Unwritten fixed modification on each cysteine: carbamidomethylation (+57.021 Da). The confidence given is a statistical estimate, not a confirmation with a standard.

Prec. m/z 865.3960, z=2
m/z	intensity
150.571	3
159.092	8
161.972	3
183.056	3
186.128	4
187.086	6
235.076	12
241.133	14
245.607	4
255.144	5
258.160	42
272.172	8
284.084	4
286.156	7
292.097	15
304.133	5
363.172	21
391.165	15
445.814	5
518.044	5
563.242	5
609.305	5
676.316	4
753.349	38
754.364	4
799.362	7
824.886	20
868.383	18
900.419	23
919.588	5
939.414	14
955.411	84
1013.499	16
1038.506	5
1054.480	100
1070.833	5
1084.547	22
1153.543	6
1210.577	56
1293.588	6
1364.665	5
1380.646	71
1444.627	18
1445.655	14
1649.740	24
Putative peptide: unidentified
Neutral mass: 1728.777 Da

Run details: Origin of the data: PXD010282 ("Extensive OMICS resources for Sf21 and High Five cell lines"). Species in the dataset: Spodoptera frugiperda and Trichoplusia ni. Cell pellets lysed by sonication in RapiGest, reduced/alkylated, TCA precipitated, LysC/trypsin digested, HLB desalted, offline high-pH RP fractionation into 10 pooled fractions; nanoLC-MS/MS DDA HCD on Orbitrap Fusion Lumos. Recorded for this sample: strain: High Five; material: cells; extract: tryptic peptides, high pH reversed-phase prefractionated; method: MaxQuant Andromeda peak list, HCD FTMS. Cleavage enzyme: trypsin. Where isotope peaks gave a fragment's charge, it was converted to its singly charged m/z.